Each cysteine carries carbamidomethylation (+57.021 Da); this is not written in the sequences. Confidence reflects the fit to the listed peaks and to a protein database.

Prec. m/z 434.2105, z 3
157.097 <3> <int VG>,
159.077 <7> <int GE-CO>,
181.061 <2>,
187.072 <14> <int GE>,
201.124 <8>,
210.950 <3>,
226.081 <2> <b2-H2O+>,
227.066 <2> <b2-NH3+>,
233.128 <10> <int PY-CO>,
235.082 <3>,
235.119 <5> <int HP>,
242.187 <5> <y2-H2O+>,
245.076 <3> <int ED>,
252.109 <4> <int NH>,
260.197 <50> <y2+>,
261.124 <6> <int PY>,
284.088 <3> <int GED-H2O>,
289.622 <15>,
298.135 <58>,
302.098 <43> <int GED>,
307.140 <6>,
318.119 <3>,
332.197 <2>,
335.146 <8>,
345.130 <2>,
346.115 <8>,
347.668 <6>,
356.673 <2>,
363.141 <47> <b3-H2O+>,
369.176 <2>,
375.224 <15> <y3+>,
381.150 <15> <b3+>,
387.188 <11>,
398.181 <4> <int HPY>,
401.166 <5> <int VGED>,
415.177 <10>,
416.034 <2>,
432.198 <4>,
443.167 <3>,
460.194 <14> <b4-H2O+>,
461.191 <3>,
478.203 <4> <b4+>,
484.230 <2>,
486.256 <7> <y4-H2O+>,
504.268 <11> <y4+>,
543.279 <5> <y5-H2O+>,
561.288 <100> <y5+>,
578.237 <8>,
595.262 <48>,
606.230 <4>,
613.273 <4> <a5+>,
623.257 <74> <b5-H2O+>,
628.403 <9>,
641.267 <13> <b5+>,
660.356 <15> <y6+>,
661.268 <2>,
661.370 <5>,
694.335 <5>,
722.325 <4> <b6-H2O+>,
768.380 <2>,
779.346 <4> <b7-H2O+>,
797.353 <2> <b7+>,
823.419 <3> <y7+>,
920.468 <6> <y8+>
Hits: {"ENHPYVGEDIK": "99%"}
Modified residues: none | Chemical formula: C57H85N15O20 | Precursor mass error: +0.1 ppm | Share of listed intensity explained: 67% | Cleavages seen: 7 of 10 | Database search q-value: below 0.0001 | Observed mass: 1299.610 Da

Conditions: Organism(s): Aquifex aeolicus. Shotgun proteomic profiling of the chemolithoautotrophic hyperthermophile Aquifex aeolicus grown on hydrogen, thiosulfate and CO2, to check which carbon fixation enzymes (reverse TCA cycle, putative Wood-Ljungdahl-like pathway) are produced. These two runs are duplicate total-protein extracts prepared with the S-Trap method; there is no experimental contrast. The sample: strain: VF5; material: cells; medium: SME mineral medium with thiosulfate under H2/CO2; time: late exponential phase; extract: total protein extract (5% SDS), S-Trap digestion. Proteolysis was carried out with trypsin. MS instrument: Q Exactive | fragmentation: HCD.